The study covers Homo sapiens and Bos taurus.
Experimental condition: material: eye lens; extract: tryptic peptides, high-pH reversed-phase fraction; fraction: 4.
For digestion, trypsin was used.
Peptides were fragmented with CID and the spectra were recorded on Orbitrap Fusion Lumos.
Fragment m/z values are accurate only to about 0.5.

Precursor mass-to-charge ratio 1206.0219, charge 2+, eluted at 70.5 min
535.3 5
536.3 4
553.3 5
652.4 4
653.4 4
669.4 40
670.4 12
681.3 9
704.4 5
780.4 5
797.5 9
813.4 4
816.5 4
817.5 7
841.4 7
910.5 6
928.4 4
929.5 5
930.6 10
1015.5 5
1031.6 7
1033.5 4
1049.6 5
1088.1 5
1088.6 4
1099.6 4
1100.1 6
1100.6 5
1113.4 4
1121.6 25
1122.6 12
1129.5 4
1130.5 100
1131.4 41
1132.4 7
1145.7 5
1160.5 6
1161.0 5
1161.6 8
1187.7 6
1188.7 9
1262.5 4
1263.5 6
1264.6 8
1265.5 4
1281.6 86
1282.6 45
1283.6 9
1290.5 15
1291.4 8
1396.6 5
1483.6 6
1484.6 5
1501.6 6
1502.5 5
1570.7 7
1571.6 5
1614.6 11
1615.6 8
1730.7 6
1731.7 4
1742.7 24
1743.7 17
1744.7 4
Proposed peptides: {"[TMT6plex]-C[Carbamidomethyl]YQC[Carbamidomethyl]SSDC[Carbamidomethyl]PNLQPYFSR": 0.99}
Elemental formula: C99[13C]4H152N27[15N]O33S3 | Theoretical neutral mass: 2410.0343 Da | Mass error: -2.1 ppm | Explained intensity: 78% | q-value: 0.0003 | Protein: Gamma-crystallin C (CRYGC, Q28088) | Location: 16-32 | Species: Bos taurus | Residues whose order the peaks leave open: C1-Y2, P9-N10, P13-R17
Ions assigned: 1130.5 -> b(7)+, 1281.6 -> y(10)+, 1282.6 -> y(10)+ isotope, 1131.4 -> b(7)+ isotope, 669.4 -> y(5)+, 1121.6 -> y(9)+, 1742.7 -> b(12)+, 1743.7 -> b(12)+ isotope, 1290.5 -> b(8)+, 1122.6 -> y(9)+ isotope, 670.4 -> y(5)+ isotope, 1614.6 -> b(11)+, 797.5 -> y(6)+, 681.3 -> b(3)+, 1264.6 -> y(10)-NH3+, 1615.6 -> b(11)+ isotope, 1291.4 -> b(8)+ isotope, 1570.7 -> y(13)+, 841.4 -> b(4)+, 1501.6 -> b(10)+, 1730.7 -> y(14)+, 1263.5 -> y(10)-H2O+, 1571.6 -> y(13)+ isotope, 780.4 -> y(6)-NH3+, 1015.5 -> b(6)+, 553.3 -> b(2)+, 1502.5 -> b(10)+ isotope, 535.3 -> b(2)-H2O+, 1396.6 -> y(11)+, 652.4 -> y(5)-NH3+, 1113.4 -> b(7)-NH3+, 1262.5 -> a(8)+, 1265.5 -> y(10)-NH3+ isotope, 928.4 -> b(5)+, 813.4 -> a(4)+, 1731.7 -> y(14)+ isotope